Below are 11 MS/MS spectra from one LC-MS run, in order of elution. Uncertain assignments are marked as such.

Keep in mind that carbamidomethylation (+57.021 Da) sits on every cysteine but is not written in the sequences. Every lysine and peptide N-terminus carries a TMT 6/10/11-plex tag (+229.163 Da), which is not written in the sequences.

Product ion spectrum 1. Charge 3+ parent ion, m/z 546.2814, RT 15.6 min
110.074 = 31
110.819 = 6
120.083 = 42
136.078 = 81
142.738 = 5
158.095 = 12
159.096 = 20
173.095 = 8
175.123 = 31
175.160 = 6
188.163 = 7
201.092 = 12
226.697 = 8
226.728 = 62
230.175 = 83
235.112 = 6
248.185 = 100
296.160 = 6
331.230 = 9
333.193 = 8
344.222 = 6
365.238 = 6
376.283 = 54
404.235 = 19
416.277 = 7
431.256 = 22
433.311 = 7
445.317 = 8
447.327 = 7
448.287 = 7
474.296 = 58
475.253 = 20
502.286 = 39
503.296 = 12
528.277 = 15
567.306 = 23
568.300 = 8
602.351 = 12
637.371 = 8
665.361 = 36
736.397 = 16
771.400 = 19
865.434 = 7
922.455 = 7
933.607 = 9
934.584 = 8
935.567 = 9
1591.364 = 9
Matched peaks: {"175.123": "y(1) +R", "333.193": "y(3) +GT", "404.235": "y(4) +A", "567.306": "y(5) +Y", "771.400": "y(7) +GF", "344.222": "b(1) +N", "431.256": "b(2) +S", "502.286": "b(3) +A", "665.361": "b(4) +Y", "736.397": "b(5) +A", "865.434": "b(6) +E", "922.455": "b(7) +G", "158.095": "y(1)-NH3", "474.296": "a(3)", "637.371": "a(4)", "173.095": "internal AE-CO", "201.092": "internal AE", "235.112": "internal AY", "120.083": "imm. F", "136.078": "imm. Y", "230.175": "tag ion", "503.296": "b(3) isotope", "568.300": "y(5) isotope"}
Putative peptide: NSAYAEGFYAGTR with an M+1 precursor
Match confidence: confident, 99%
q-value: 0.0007
Precursor neutral mass: 1635.822 Da (M+1 peak)

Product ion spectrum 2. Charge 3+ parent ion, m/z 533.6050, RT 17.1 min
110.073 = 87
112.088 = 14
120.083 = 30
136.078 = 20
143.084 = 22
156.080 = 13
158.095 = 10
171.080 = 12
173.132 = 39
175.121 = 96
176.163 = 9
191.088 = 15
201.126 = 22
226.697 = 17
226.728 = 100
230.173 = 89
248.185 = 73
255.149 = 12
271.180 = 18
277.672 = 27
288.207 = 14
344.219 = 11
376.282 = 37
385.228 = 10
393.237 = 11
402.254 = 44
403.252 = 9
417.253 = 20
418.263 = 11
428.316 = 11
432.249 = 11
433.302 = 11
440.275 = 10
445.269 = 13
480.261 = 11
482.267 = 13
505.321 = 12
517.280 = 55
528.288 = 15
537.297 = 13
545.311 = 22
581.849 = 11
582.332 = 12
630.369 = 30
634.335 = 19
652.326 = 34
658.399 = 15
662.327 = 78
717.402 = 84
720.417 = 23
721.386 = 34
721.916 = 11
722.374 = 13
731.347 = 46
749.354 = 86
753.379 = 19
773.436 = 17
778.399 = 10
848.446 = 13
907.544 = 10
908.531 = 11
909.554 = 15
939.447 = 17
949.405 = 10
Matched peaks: {"175.121": "y(1) +R", "288.207": "y(2) +L", "402.254": "y(3) +N", "517.280": "y(4) +D", "630.369": "y(5) +I", "717.402": "y(6) +S", "848.446": "y(7) +M", "418.263": "b(2) +TS", "662.327": "b(4) +DE", "749.354": "b(5) +S", "158.095": "y(1)-NH3", "271.180": "y(2)-NH3", "385.228": "y(3)-NH3", "731.347": "b(5)-H2O", "634.335": "a(4)", "112.088": "imm. R-NH3", "230.173": "tag ion", "403.252": "y(3) isotope"}
Putative peptide: TSDESMSIDNLR with an M+2 precursor
Match confidence: confident, 99%
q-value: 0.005
Precursor neutral mass: 1597.793 Da (M+2 peak)

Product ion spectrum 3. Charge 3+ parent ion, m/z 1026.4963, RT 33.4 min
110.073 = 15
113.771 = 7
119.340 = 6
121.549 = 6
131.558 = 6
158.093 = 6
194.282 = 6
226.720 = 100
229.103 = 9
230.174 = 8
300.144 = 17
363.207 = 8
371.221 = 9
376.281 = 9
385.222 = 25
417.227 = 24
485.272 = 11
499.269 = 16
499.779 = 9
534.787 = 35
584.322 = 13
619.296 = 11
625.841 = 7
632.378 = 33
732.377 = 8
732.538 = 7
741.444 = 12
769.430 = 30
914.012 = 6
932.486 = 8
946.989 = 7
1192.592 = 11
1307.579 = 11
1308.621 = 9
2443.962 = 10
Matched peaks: {"417.227": "y(3) +QNR", "619.296": "y(5) +SD", "732.377": "y(6) +I", "932.486": "y(8) +SL", "1192.592": "y(10) +ME", "1307.579": "y(11) +D", "632.378": "b(4)", "769.430": "b(5) +H", "385.222": "b(5) 2+", "499.269": "b(7) 2+ +PM", "534.787": "b(8) 2+ +A", "584.322": "b(9) 2+ +V", "158.093": "y(1)-NH3", "625.841": "b(10)-H2O 2+", "741.444": "a(5)", "229.103": "internal PM", "300.144": "internal PMA", "110.073": "imm. H", "230.174": "tag ion"}
Putative peptide: VAMTHPMAVTN(deam)CNIDMESLISDQNR
Match confidence: tentative, 40%
Next best: VAMTHPMAVTNCN(deam)IDMESLISDQNR - doubtful, 35%; VAMTHPMAVTNCNIDMESLISDQNR with an M+1 precursor - doubtful, 15%
Precursor neutral mass: 3076.467 Da

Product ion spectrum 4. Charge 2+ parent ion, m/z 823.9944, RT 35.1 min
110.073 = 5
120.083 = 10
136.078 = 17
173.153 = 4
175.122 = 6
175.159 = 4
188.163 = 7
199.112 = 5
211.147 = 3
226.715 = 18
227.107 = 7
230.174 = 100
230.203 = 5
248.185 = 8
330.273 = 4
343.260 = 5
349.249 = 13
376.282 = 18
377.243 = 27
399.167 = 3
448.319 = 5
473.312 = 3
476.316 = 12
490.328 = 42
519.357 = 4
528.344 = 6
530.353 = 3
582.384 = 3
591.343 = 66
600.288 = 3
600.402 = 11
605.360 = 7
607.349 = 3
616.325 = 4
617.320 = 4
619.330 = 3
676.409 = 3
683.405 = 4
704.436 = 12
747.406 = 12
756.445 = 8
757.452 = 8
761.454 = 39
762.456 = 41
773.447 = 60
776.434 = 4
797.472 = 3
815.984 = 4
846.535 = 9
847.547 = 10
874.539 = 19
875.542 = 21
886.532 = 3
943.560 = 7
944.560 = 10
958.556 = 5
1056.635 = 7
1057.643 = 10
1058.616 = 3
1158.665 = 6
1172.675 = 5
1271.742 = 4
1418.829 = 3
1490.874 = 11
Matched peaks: {"376.282": "y(1) +K", "490.328": "y(2) +N", "605.360": "y(3) +N(deam)", "773.447": "y(5) +PA", "886.532": "y(6) +I", "943.560": "y(7) +G", "1056.635": "y(8) +I", "377.243": "b(1) +F", "476.316": "b(2) +V", "591.343": "b(3) +D", "704.436": "b(4) +I", "761.454": "b(5) +G", "874.539": "b(6) +I", "349.249": "a(1)", "448.319": "a(2)", "846.535": "a(6)", "211.147": "internal IP", "120.083": "imm. F", "230.174": "tag ion", "875.542": "b(6) isotope"}
Putative peptide: FVDIGIPAN(deam)NK
Match confidence: confident, 99%
Error: +18.0 ppm
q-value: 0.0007
Precursor neutral mass: 1645.974 Da

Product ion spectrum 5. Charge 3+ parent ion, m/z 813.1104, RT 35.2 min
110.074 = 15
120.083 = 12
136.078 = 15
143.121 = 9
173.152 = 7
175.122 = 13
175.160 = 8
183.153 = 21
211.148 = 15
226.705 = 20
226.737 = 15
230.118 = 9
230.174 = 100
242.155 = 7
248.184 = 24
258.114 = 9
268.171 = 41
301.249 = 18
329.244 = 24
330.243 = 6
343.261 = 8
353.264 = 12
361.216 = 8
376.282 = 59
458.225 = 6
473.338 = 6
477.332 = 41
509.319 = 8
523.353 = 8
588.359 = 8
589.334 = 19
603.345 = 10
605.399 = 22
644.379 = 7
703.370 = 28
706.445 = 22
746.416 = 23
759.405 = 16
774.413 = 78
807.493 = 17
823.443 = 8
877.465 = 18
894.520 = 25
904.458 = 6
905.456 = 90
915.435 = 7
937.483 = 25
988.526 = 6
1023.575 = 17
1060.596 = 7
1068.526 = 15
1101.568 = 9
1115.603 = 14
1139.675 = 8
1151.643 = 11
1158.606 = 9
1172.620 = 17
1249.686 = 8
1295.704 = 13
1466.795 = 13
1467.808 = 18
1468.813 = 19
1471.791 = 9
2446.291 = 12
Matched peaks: {"376.282": "y(1) +K", "477.332": "y(2) +T", "605.399": "y(3) +Q", "706.445": "y(4) +T", "807.493": "y(5) +T", "894.520": "y(6) +S", "1023.575": "y(7) +E", "1151.643": "y(8) +Q", "361.216": "b(1) +M", "589.334": "b(3) +LD", "703.370": "b(4) +N", "774.413": "b(5) +A", "905.456": "b(6) +M", "1115.603": "b(8) +PL", "1172.620": "b(9) +G", "588.359": "y(3)-NH3", "823.443": "y(13)-NH3 2+", "746.416": "a(5)", "877.465": "a(6)", "183.153": "internal PL-CO", "211.148": "internal PL", "230.118": "internal TQ", "242.155": "internal LQ", "258.114": "internal QE", "268.171": "internal PLG", "509.319": "internal PLGLQ", "230.174": "tag ion"}
Putative peptide: MLDNAMPLGLQESTTQTK with an M+1 precursor
Match confidence: fairly confident, 95%
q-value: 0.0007
Precursor neutral mass: 2436.309 Da (M+1 peak)

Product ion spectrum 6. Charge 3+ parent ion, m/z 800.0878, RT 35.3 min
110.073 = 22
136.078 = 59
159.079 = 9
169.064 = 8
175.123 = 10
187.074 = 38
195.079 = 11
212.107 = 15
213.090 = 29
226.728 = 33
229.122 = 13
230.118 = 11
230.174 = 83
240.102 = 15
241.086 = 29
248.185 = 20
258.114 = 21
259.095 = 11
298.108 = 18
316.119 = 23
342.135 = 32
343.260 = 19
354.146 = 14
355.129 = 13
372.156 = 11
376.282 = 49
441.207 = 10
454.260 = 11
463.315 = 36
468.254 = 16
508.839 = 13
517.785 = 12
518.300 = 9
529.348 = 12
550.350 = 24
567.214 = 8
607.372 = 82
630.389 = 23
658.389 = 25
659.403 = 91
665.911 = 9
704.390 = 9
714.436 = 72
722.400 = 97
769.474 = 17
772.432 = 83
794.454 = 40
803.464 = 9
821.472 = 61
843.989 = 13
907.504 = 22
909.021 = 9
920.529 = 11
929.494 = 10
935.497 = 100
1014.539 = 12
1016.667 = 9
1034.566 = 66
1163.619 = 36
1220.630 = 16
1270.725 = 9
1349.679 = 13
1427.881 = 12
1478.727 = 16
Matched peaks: {"376.282": "y(1) +K", "463.315": "y(2) +S", "550.350": "y(3) +S", "607.372": "y(4) +G", "722.400": "y(5) +N(deam)", "821.472": "y(6) +V", "343.260": "b(1) +I", "529.348": "b(2) +W", "658.389": "b(3) +E", "772.432": "b(4) +N", "935.497": "b(5) +Y", "1034.566": "b(6) +V", "1163.619": "b(7) +E", "1220.630": "b(8) +G", "1349.679": "b(9) +E", "1478.727": "b(10) +E", "704.390": "y(5)-H2O", "803.464": "y(6)-H2O", "630.389": "a(3)", "907.504": "a(5)", "159.079": "internal EG-CO", "169.064": "internal EG-H2O", "187.074": "internal EG", "229.122": "internal VE", "241.086": "internal EE-H2O", "259.095": "internal EE", "298.108": "internal EGE-H2O", "316.119": "internal EGE", "136.078": "imm. Y", "230.174": "tag ion"}
Putative peptide: IWENYVEGEEVVN(deam)GSSK
Match confidence: confident, 99%
Error: +12.9 ppm
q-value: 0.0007
Precursor neutral mass: 2397.242 Da

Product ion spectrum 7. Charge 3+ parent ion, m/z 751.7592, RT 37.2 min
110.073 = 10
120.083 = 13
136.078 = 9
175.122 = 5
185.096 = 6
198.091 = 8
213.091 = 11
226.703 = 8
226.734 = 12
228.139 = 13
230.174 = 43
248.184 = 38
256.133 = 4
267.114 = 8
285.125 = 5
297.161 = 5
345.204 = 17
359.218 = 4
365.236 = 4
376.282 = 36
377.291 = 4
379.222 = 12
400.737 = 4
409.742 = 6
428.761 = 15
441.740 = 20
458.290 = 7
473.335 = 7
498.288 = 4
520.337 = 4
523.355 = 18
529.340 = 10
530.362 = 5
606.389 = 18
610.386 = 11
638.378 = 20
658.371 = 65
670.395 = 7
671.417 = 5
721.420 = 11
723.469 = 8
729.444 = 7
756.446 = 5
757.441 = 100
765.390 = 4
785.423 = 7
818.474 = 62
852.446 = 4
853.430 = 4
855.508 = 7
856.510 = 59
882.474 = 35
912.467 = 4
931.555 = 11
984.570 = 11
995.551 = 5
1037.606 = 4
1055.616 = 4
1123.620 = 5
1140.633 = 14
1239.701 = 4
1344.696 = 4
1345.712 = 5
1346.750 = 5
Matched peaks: {"376.282": "y(1) +K", "523.355": "y(2) +F", "670.395": "y(3) +M(ox)", "785.423": "y(4) +D", "882.474": "y(5) +P", "441.740": "y(5) 2+", "995.551": "y(6) +L", "498.288": "y(6) 2+", "359.218": "b(1) +E", "458.290": "b(2) +V", "658.371": "b(4) +AE", "757.441": "b(5) +V", "856.510": "b(6) +V", "984.570": "b(7) +Q", "606.389": "y(3)-CH4SO", "721.420": "y(4)-CH4SO", "818.474": "y(5)-CH4SO", "409.742": "y(5)-CH4SO 2+", "931.555": "y(6)-CH4SO", "1140.633": "b(9)-H2O", "1239.701": "b(10)-H2O", "729.444": "a(5)", "185.096": "internal PD-CO", "213.091": "internal PD", "228.139": "internal VQ", "120.083": "imm. F", "230.174": "tag ion", "377.291": "y(1) isotope"}
Putative peptide: EVAEVVQSSVLPDM(ox)FK with an M+1 precursor
Match confidence: confident, 99%
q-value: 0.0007
Precursor neutral mass: 2252.256 Da (M+1 peak)

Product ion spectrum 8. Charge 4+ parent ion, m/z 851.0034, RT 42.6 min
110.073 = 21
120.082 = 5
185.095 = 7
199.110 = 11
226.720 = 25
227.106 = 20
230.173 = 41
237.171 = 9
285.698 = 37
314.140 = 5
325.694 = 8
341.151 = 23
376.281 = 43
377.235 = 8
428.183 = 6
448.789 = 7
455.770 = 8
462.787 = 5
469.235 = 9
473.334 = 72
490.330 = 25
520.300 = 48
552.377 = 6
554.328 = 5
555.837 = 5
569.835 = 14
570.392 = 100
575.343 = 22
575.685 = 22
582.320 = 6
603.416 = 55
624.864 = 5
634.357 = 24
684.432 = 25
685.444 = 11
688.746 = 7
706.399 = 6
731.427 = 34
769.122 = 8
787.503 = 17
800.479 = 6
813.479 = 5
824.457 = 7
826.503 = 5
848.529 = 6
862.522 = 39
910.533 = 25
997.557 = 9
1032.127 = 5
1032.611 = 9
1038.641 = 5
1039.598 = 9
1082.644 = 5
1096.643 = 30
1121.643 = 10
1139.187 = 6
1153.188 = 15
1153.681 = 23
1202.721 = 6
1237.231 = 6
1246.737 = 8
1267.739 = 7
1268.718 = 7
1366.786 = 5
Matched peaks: {"376.281": "y(1) +K", "473.334": "y(2) +P", "237.171": "y(2) 2+", "570.392": "y(3) +P", "285.698": "y(3) 2+", "684.432": "y(4) +N", "813.479": "y(5) +E", "910.533": "y(6) +P", "455.770": "y(6) 2+", "997.557": "y(7) +S", "1096.643": "y(8) +V", "490.330": "b(2) +FL", "603.416": "b(3) +L", "787.503": "b(5) +PS", "462.787": "b(6) 2+ +H", "1039.598": "b(7) +D", "520.300": "b(7) 2+", "569.835": "b(8) 2+ +V", "634.357": "b(9) 2+ +E", "1366.786": "b(10) +V", "862.522": "b(11) 2+ +K", "731.427": "b(15) 3+", "1153.188": "b(16) 2+ +L", "769.122": "b(16) 3+", "1202.721": "b(17) 2+ +V", "552.377": "y(3)-H2O", "1237.231": "b(18)-H2O 2+", "185.095": "internal PS", "199.110": "internal PE-CO", "227.106": "internal PE", "314.140": "internal SPE", "341.151": "internal PEN", "428.183": "internal SPEN", "469.235": "internal PLEE", "582.320": "internal PLEEL", "110.073": "imm. H", "120.082": "imm. F", "230.173": "tag ion", "685.444": "y(4) isotope", "1153.681": "b(16) 2+ isotope"}
Putative peptide: FLLPSHDVEVKPLEELVSPENPPK
Match confidence: confident, 99%
Error: +17.1 ppm
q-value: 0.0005
Precursor neutral mass: 3399.984 Da

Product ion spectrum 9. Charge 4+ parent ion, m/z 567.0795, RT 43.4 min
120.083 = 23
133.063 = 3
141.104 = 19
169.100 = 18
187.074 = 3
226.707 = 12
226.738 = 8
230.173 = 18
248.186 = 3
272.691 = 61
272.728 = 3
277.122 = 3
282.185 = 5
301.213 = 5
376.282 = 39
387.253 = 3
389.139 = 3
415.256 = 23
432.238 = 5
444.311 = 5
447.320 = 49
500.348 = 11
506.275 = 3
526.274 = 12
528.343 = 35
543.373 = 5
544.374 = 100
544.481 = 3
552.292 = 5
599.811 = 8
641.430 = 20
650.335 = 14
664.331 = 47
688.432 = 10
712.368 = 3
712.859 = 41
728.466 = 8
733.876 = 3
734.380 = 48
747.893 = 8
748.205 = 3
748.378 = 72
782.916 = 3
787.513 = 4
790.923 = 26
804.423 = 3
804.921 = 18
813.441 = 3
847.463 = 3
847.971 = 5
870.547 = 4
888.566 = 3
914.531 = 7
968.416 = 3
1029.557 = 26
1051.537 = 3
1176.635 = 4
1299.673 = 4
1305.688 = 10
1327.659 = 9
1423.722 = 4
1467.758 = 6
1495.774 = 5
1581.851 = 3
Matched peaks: {"376.282": "y(1) +K", "447.320": "y(2) +A", "544.374": "y(3) +P", "272.691": "y(3) 2+", "301.213": "b(1) +A", "415.256": "b(2) +N", "528.343": "b(3) +L", "641.430": "b(4) +L", "728.466": "b(5) +S", "914.531": "b(7) +GE", "1051.537": "b(8) +D(na)", "1327.659": "b(10) +FE", "804.423": "y(13)-NH3 2+", "500.348": "a(3)", "1299.673": "a(10)", "141.104": "internal PA-CO", "169.100": "internal PA", "187.074": "internal GE", "277.122": "internal FE", "282.185": "internal PAL", "120.083": "imm. F", "230.173": "tag ion"}
Putative peptide: ANLLSGEDFEPALIPAK with a sodium ion in place of a proton (+21.982 Da) (unlocalised)
Match confidence: fairly confident, 90%
Precursor neutral mass: 2264.289 Da

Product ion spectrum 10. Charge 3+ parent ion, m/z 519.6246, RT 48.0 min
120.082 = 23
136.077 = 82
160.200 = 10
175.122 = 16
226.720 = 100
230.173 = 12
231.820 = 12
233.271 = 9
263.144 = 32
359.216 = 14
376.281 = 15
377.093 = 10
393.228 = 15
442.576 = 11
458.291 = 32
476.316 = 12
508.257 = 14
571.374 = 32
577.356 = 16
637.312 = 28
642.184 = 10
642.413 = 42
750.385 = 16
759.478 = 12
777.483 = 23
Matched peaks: {"175.122": "y(1) +R", "393.228": "y(3) +FA", "508.257": "y(4) +D", "637.312": "y(5) +E", "750.385": "y(6) +L", "359.216": "b(1) +E", "458.291": "b(2) +V", "571.374": "b(3) +L", "642.413": "b(4) +A", "120.082": "imm. F", "136.077": "imm. Y", "230.173": "tag ion"}
Putative peptide: EVLAYLEDFAR with an M+2 precursor
Match confidence: confident, 99%
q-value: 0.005
Precursor neutral mass: 1555.852 Da (M+2 peak)

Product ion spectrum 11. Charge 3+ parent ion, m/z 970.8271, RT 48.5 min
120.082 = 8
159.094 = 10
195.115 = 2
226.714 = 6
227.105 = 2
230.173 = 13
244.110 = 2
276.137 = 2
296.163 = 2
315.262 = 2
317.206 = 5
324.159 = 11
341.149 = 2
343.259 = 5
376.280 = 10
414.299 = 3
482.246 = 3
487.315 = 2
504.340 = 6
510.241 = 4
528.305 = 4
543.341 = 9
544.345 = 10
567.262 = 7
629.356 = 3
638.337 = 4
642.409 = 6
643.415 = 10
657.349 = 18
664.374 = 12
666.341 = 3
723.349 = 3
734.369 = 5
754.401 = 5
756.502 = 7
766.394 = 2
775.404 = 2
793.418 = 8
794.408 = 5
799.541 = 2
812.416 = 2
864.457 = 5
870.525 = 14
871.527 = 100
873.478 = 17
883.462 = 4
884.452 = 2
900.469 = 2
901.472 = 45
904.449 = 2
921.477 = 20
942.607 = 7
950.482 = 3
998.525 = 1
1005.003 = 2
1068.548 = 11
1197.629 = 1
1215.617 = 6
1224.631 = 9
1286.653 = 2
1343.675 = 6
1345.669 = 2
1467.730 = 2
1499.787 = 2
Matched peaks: {"376.280": "y(1) +K", "504.340": "y(2) +Q", "664.374": "y(3) +C", "793.418": "y(4) +E", "864.457": "y(5) +A", "921.477": "y(6) +G", "1068.548": "y(7) +F", "1215.617": "y(8) +F", "1286.653": "y(9) +A", "1343.675": "y(10) +G", "1005.003": "y(16) 2+", "317.206": "b(1) +S", "528.305": "b(3) +PN", "657.349": "b(4) +E", "754.401": "b(5) +P", "901.472": "b(6) +F", "998.525": "b(7) +P", "1224.631": "b(9) +PE", "1467.730": "b(11) +WG", "487.315": "y(2)-NH3", "775.404": "y(4)-H2O", "904.449": "y(6)-NH3", "883.462": "b(6)-H2O", "884.452": "b(6)-NH3", "629.356": "a(4)", "873.478": "a(6)", "195.115": "internal PP", "227.105": "internal EP", "244.110": "internal WG", "276.137": "internal GAF", "324.159": "internal PPE", "341.149": "internal PNE", "510.241": "internal PPEW", "567.262": "internal PPEWG", "666.341": "internal PPEWGV", "120.082": "imm. F", "159.094": "imm. W", "230.173": "tag ion", "794.408": "y(4) isotope"}
Putative peptide: SPNEPFPPEWGVGAFFGAECQK with an M+1 precursor
Match confidence: confident, 99%
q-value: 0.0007
Precursor neutral mass: 2909.459 Da (M+1 peak)

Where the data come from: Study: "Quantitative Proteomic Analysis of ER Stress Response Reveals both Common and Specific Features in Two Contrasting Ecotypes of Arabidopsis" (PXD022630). organism=Arabidopsis thaliana. Digestion protease: trypsin. Run on Q Exactive, fragmented with HCD.